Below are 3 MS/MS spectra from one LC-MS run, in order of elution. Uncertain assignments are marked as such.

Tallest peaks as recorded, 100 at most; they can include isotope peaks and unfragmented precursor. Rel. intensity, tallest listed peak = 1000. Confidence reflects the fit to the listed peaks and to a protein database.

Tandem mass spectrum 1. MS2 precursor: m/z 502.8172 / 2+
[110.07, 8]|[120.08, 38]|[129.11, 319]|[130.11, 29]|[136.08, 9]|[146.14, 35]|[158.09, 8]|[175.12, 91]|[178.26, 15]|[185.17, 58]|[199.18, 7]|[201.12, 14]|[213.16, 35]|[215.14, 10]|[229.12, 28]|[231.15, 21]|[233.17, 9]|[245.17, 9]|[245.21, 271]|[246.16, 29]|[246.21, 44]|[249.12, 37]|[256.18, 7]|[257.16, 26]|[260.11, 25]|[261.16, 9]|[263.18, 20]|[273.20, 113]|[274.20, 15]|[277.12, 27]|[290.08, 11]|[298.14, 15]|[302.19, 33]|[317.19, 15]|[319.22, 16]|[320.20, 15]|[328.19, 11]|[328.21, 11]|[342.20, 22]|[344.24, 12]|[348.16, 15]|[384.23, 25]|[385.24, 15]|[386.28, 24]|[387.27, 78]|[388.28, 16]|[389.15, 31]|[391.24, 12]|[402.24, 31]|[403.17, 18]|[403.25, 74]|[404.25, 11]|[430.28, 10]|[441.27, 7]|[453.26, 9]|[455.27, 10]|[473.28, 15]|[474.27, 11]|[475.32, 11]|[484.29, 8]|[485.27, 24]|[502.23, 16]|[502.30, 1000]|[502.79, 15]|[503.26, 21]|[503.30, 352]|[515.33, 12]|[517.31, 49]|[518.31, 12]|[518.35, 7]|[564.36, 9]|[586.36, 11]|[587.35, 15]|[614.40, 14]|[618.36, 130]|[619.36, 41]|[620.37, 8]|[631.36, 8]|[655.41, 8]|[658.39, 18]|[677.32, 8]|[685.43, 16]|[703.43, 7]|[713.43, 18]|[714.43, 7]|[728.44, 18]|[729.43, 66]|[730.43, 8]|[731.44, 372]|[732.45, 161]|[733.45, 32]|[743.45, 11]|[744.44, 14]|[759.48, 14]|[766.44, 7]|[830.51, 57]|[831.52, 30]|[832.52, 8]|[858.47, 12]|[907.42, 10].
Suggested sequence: RVFKGVAAR with an M+1 precursor (about even, 40%) or none of these (about even, 60%)
Measured neutral mass: 1003.620 Da (M+1 peak)
Assigned peaks:
- 120.08: Imm-F
- 158.09: y1-NH3
- 175.12: y1
- 246.16: y2
- 256.18: b2
- 317.19: y3
- 403.25: b3
- 404.25: b3 iso1
- 473.28: y5

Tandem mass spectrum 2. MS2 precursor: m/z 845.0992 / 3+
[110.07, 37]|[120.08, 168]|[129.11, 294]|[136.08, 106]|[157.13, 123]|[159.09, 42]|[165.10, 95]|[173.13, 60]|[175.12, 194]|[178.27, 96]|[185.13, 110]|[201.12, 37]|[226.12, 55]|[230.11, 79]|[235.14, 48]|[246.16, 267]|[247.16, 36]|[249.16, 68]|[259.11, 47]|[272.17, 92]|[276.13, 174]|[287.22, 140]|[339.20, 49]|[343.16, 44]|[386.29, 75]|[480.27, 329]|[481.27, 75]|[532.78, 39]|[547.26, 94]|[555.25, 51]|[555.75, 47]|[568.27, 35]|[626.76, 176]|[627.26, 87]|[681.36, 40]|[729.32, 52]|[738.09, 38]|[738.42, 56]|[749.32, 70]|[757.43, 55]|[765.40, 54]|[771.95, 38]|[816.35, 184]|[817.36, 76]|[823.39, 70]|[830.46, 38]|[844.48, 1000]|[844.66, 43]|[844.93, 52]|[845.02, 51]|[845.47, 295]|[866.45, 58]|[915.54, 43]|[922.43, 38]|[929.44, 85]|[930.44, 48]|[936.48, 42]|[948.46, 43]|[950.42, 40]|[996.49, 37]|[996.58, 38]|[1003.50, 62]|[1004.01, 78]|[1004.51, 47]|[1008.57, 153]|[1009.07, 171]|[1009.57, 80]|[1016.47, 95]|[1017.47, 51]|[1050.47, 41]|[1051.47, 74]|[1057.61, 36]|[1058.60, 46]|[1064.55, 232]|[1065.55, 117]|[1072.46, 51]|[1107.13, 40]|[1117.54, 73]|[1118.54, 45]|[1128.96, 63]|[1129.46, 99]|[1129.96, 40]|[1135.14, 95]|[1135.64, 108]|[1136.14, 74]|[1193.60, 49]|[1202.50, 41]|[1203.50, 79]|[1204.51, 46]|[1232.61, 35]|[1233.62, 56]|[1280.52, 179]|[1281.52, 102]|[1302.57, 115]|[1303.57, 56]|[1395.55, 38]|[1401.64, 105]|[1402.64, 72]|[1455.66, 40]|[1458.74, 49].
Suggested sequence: ALINDPQLLVM[Oxidation]DEPTTGLDPHAR with an M+1 precursor (almost certain, 99%)
Monoisotopic mass: 2531.2690 Da
Share of listed intensity explained: 22%
Measured neutral mass: 2532.276 Da (M+1 peak)
Assigned peaks:
- 110.07: Imm-H
- 157.13: a2
- 175.12: y1
- 185.13: b2
- 246.16: y2
- 247.16: y2 iso1
- 339.20: int PQL
- 343.16: int IND
- 480.27: y4
- 481.27: y4 iso1
- 532.78: y10^2
- 765.40: y7
- 866.45: y8
- 1003.50: y18^2
- 1004.01: y18^2 iso1
- 1004.51: y18^2 iso2
- 1064.55: y10
- 1065.55: y10 iso1
- 1193.60: y11
- 1455.66: y13

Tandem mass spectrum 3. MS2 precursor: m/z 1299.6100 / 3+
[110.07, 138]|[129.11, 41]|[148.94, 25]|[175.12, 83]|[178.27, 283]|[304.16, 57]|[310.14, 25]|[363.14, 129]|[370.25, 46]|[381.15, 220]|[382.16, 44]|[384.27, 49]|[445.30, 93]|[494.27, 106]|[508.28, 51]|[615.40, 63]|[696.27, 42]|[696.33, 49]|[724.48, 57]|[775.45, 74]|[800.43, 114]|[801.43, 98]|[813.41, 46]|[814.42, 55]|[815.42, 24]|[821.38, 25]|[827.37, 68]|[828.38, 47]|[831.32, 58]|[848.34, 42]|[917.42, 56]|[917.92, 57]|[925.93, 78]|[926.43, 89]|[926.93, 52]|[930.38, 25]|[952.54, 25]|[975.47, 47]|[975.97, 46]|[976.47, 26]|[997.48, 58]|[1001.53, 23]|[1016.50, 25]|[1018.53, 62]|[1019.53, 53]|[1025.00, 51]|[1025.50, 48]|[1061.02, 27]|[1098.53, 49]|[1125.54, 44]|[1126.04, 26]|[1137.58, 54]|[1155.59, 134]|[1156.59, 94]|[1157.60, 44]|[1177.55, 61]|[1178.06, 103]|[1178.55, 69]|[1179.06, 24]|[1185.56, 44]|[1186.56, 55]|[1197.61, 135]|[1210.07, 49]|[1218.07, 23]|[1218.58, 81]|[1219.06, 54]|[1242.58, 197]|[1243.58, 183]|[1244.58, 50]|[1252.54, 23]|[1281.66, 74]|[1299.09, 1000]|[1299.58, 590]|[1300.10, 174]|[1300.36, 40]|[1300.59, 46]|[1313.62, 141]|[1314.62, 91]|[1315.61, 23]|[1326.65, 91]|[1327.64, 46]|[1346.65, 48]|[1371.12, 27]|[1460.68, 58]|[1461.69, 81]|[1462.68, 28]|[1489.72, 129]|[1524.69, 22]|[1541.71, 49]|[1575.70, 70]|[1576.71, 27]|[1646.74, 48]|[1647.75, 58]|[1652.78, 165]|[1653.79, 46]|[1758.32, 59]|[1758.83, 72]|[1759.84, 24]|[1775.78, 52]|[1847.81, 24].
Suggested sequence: ENHPGVTVLAHPEC[Carbamidomethyl]PPDVVAEADFAGSTAVMSDYVGR with an M+2 precursor (almost certain, 99%)
Monoisotopic mass: 3893.7989 Da
Share of listed intensity explained: 46%
Measured neutral mass: 3895.808 Da (M+2 peak)
Assigned peaks:
- 110.07: Imm-H
- 175.12: y1
- 310.14: int PPD
- 363.14: b3-H2O
- 381.15: b3
- 382.16: b3 iso1
- 494.27: y4
- 508.28: int PPDVV
- 696.27: int PEC[Carbamidomethyl]PPD
- 696.33: y6
- 827.37: y7
- 828.38: y7 iso1
- 917.42: b17-NH3^2
- 917.92: b17-NH3^2 iso1
- 925.93: b17^2
- 926.43: b17^2 iso1
- 926.93: b17^2 iso2
- 975.47: b18^2
- 975.97: b18^2 iso1
- 976.47: b18^2 iso2
- 997.48: y9
- 1018.53: b10
- 1019.53: b10 iso1
- 1025.00: b19^2
- 1025.50: b19^2 iso1
- 1098.53: y10
- 1137.58: b11-H2O
- 1155.59: b11
- 1156.59: b11 iso1
- 1157.60: b11 iso2
- 1177.55: y23^2
- 1178.06: y23^2 iso1
- 1178.55: y23^2 iso2
- 1179.06: y23^2 iso3
- 1185.56: y11
- 1186.56: y11 iso1
- 1218.07: b23^2
- 1218.58: b23^2 iso1
- 1242.58: y12
- 1243.58: y12 iso1
- 1244.58: y12 iso2
- 1313.62: y13
- 1314.62: y13 iso1
- 1460.68: y14
- 1461.69: y14 iso1
- 1524.69: b14-NH3
- 1541.71: b14
- 1575.70: y15
- 1576.71: y15 iso1
- 1646.74: y16
- 1647.75: y16 iso1
- 1775.78: y17

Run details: The sample was sourced from Rhizobium etli CFN 42. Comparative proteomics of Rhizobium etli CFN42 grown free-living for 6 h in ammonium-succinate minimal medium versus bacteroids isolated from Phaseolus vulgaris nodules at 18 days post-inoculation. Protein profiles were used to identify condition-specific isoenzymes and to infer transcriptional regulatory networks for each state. The digest was prepared with trypsin. Instrument: LTQ; fragmentation: HCD.